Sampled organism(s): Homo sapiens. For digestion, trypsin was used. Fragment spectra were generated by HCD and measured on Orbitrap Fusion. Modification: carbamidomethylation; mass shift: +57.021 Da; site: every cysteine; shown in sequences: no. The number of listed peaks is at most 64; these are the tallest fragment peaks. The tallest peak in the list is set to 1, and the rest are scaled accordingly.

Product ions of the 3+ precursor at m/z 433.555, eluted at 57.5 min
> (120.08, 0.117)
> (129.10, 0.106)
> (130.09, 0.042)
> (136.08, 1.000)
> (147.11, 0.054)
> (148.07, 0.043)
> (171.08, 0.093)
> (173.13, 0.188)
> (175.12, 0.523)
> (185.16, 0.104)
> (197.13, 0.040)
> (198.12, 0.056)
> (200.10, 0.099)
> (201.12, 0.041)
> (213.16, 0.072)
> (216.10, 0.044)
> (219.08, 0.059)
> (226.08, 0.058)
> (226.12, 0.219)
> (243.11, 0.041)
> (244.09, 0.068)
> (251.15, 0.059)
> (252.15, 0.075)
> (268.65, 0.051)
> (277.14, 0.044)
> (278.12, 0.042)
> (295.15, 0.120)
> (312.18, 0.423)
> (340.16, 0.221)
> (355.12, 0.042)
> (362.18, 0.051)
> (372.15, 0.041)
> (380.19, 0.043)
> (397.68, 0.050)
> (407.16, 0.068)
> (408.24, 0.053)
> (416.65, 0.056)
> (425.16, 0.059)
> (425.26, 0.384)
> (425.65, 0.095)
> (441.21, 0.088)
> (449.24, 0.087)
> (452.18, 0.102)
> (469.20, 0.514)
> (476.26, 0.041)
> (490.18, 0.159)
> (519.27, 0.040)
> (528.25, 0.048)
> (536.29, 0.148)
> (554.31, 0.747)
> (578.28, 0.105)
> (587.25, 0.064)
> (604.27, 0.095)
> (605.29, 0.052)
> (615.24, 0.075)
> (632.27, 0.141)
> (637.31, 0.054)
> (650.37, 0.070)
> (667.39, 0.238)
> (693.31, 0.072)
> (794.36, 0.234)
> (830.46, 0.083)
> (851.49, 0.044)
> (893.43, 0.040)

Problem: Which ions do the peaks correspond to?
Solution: y1 175.12, y2 312.18, y3 425.26, y4 554.31, y5 667.39, y6 830.46, b2 226.12, b3 340.16, b4 469.20, b5 632.27, y2-NH3 295.15, y3-NH3 408.24, y4-H2O 536.29, y4-H2O++ 268.65, y5-NH3 650.37, b4-NH3 452.18, b5-NH3 615.24, a2 198.12, a4 441.21, a5 604.27, NE-CO internal 216.10, NE-H2O internal 226.08, QN internal 243.11, NE internal 244.09, LH internal 251.15, ELH-H2O internal 362.18, QNE internal 372.15, ELH internal 380.19, NEY internal 407.16, imm Y 136.08

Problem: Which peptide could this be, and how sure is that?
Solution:
  PQNEYIELHR: 99%